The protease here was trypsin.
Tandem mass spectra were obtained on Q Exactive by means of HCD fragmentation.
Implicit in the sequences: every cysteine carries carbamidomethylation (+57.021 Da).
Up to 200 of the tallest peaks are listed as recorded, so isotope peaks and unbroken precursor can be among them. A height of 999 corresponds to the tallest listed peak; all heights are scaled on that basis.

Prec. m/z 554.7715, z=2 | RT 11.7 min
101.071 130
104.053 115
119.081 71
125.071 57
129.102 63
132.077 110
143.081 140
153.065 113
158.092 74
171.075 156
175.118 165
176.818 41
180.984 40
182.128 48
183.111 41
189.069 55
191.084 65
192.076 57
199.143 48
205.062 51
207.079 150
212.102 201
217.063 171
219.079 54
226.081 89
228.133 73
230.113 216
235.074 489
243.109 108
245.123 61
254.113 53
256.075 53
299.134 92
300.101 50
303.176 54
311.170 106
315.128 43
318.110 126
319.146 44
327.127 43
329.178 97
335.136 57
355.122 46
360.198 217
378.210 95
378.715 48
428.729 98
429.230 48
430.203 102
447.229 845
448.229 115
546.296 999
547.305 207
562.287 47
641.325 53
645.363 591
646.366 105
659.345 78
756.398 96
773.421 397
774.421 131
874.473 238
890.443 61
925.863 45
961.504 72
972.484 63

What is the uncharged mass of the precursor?
Neutral mass = 2 × (m/z − 1.00728) = 1107.528 Da.

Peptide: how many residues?
Number of residues: 11.

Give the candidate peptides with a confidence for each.
  M[Oxidation]STQVVSGGAR: 99%

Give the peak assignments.
y1 (175.118); y3 (303.176); y4 (360.198); y5 (447.229); y6 (546.296); y7 (645.363); y8 (773.421); y9 (874.473); y10 (961.504); b2 (235.074); y1-NH3 (158.092); y5-NH3 (430.203); y8-NH3 (756.398); y8-H2O^2 (378.210); y9-H2O^2 (428.729); b2-CH4SO (171.075); b2-H2O (217.063); b3-H2O (318.110); a2 (207.079); VV internal (199.143); TQ-H2O internal (212.102); QV internal (228.133); TQ internal (230.113); TQV-H2O internal (311.170); TQV internal (329.178); imm(Q) (101.071); imm(M) (104.053); y8-H2O^2 M+1 (378.715); y9-H2O^2 M+1 (429.230); y5 M+1 (448.229); y7 M+1 (646.366); y8 M+1 (774.421)

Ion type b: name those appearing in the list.
b2.

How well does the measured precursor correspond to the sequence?
From the calculated m/z, 554.7744, an error of -5.2 ppm follows.

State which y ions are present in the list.
y1, y3, y4, y5, y6, y7, y8, y9 and y10.